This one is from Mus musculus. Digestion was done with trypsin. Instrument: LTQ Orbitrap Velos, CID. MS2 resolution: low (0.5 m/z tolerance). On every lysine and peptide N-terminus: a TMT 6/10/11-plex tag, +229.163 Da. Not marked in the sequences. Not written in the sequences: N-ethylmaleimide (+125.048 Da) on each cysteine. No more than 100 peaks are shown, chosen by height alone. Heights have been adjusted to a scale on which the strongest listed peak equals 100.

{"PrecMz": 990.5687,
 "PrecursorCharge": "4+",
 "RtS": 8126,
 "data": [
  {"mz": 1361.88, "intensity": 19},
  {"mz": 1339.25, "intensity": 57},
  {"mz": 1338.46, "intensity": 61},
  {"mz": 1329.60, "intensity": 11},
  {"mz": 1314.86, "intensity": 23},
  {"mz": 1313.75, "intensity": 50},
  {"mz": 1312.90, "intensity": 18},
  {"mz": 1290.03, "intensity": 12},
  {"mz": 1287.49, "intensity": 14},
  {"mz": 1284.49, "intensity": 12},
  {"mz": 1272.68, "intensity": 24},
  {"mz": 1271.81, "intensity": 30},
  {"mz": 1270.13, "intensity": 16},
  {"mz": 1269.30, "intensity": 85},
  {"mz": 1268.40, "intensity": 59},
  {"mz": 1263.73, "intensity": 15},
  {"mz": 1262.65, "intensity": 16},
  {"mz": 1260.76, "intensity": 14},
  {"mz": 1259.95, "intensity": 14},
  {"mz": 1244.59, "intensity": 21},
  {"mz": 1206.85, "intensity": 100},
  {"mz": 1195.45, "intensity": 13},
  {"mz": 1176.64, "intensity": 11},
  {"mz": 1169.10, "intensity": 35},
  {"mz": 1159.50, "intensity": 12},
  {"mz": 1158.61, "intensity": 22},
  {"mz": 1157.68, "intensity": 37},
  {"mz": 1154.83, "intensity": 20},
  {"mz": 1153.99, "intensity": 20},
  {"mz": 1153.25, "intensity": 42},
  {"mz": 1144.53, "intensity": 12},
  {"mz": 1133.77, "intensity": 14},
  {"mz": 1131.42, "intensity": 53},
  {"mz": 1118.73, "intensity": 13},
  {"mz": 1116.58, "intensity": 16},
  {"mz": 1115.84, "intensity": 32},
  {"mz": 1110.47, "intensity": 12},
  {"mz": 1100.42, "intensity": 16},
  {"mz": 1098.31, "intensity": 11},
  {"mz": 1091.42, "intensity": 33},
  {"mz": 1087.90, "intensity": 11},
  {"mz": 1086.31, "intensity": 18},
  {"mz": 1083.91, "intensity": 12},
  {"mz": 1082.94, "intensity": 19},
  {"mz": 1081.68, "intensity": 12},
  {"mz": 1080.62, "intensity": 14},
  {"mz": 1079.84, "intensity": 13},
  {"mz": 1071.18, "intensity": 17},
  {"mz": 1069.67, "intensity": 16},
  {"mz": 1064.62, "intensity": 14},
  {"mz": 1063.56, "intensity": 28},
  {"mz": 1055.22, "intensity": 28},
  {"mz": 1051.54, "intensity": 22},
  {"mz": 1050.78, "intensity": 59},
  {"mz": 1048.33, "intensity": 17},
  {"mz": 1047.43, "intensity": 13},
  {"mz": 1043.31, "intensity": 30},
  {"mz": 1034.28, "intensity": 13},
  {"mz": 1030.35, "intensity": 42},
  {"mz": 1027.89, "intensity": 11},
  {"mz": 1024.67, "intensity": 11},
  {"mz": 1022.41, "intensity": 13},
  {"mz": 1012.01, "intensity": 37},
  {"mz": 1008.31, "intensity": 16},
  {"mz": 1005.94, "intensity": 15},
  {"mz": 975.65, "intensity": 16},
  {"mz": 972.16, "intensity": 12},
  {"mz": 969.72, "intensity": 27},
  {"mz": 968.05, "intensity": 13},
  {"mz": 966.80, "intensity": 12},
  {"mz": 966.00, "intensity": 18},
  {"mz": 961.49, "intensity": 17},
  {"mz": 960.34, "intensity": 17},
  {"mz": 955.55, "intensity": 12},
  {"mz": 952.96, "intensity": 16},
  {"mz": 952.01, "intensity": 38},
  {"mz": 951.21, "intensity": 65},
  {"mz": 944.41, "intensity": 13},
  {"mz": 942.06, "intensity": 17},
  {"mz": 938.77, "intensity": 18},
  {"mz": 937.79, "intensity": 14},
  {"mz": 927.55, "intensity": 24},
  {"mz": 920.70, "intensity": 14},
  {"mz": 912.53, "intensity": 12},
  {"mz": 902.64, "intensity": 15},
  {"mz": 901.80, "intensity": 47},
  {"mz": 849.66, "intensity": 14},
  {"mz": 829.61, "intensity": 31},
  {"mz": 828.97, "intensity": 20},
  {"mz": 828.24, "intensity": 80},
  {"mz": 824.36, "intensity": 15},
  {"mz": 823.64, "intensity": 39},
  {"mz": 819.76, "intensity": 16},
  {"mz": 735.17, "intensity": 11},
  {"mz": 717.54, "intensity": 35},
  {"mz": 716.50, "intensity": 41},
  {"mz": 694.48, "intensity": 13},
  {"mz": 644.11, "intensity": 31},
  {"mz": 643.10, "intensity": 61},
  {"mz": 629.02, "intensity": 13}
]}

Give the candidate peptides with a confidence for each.
ILITQEKPSADFVALNDCLQLAYLPSKR
Confidence in the match: almost certain

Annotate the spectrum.
643.10 b7++, 716.50 y4, 735.17 b9++, 823.64 y11++, 828.24 b11++, 829.61 y5, 901.80 b12++, 927.55 b6, 951.21 b13++, 1030.35 y15++, 1043.31 b15++, 1063.56 y7, 1064.62 y7 iso1, 1079.84 y16++, 1100.42 b16++, 1153.25 y17++, 1157.68 b17++, 1176.64 y8, 1271.81 b18++, 1290.03 y20++, 1338.46 y21++

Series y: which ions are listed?
y4, y5, y7, y8, y11, y15, y16, y17, y20 and y21.

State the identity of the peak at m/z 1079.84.
The annotation at m/z 1079.84 is y16++, which stands for the last 16 residues (VALNDCLQLAYLPSKR), charge 2+.

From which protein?
WD repeat-containing protein 11 (Wdr11, Q8K1X1), residues 230 to 257.